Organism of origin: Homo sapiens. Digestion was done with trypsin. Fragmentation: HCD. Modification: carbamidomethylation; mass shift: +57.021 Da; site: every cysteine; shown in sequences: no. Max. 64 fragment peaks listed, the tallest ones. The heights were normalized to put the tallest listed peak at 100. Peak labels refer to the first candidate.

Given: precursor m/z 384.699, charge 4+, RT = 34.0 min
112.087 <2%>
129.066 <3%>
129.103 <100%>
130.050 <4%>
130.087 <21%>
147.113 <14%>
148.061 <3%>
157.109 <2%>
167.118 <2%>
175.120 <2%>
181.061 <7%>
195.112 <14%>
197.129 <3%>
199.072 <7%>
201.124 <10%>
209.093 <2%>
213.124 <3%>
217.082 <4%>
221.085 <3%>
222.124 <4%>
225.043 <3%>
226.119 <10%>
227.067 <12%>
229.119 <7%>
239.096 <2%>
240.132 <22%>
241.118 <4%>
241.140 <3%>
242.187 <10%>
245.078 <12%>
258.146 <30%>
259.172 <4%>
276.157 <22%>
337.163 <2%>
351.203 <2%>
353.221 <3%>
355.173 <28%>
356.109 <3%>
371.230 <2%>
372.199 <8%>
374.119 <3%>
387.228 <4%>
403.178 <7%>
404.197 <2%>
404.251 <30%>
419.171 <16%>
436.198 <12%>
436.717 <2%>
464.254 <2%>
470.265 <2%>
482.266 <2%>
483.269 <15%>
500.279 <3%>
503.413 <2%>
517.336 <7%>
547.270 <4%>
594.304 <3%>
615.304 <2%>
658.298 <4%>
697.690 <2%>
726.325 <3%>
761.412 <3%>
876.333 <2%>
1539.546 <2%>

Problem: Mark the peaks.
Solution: 112.087 = imm. R-NH3, 129.103 = y1-H2O, 130.087 = y1-NH3, 147.113 = y1, 258.146 = y2-H2O, 259.172 = y4++, 276.157 = y2, 353.221 = internal ELK-H2O, 355.173 = b3-CH4SO, 356.109 = internal EDE-H2O, 371.230 = internal ELK, 372.199 = y6-H2O++, 374.119 = internal EDE, 387.228 = y3-NH3, 404.251 = y3, 419.171 = b3, 483.269 = b4-CH4SO, 517.336 = y4, 547.270 = b4, 761.412 = y6

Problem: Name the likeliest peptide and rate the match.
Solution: RM(ox)DKVEDELKEK
Assignment confidence: 99%

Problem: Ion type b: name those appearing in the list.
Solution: b3 and b4.

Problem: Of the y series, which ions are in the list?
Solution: y1, y2, y3, y4 and y6.

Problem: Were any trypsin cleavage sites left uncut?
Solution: Yes, 3; the enzyme did not cut after R1, K4 and K10.

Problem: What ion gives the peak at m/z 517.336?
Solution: The peak at m/z 517.336 belongs to y4, i.e. the last 4 residues (LKEK), charge 1+.